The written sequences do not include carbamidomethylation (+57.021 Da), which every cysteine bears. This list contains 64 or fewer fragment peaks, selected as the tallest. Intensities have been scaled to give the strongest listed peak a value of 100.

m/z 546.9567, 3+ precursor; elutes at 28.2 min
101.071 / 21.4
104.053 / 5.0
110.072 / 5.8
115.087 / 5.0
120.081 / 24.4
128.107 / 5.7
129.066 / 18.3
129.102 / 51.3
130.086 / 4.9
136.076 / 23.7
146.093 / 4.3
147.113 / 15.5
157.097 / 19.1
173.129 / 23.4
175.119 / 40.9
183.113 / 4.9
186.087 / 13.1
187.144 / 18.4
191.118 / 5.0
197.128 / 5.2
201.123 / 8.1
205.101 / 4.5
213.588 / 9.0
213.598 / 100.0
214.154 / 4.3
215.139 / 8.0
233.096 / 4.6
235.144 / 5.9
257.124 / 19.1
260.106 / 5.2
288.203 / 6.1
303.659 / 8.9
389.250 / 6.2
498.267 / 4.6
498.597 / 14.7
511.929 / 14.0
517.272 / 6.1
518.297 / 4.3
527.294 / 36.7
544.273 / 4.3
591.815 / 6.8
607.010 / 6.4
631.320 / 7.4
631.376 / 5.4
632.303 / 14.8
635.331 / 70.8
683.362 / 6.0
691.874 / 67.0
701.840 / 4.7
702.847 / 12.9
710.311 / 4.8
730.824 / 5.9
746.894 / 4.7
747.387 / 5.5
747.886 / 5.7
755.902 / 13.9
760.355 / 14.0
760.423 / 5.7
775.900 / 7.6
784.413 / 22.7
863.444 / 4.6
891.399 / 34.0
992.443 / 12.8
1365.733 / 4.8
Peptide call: AGQLSEHRELETLR - confident
Modified residues: none | Monoisotopic mass: 1637.8485 Da | Protein match: Centrobin (CNTROB, Q8N137) | Organism: Homo sapiens | Measured neutral mass: 1637.848 Da | Stretches of unproven order: H7-R8
Ion assignments:
- 101.071: a2
- 110.072: imm H
- 129.066: b2
- 173.129: internal LS-CO
- 175.119: y1
- 183.113: internal LS-H2O
- 186.087: internal GQ
- 187.144: internal TL-CO
- 197.128: internal TL-H2O
- 201.123: internal LS
- 215.139: internal TL
- 257.124: b3
- 288.203: y2
- 389.250: y3
- 518.297: y4
- 527.294: y8 2+
- 591.815: y9 2+
- 631.376: y5
- 635.331: y10 2+
- 683.362: y11-NH3 2+
- 691.874: y11 2+
- 746.894: y12-H2O 2+
- 747.387: y12-NH3 2+
- 747.886: y12-NH3 2+ isotope
- 755.902: y12 2+
- 760.423: y6
- 775.900: y13-NH3 2+
- 784.413: y13 2+

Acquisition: Sample details: material: SDS-PAGE gel band of immunoprecipitate; treatment: immunoprecipitation with monoclonal antibody; extract: antibody pull-down, in-gel digest. The peptides come from proteins digested with trypsin. Which fragmentation method? HCD.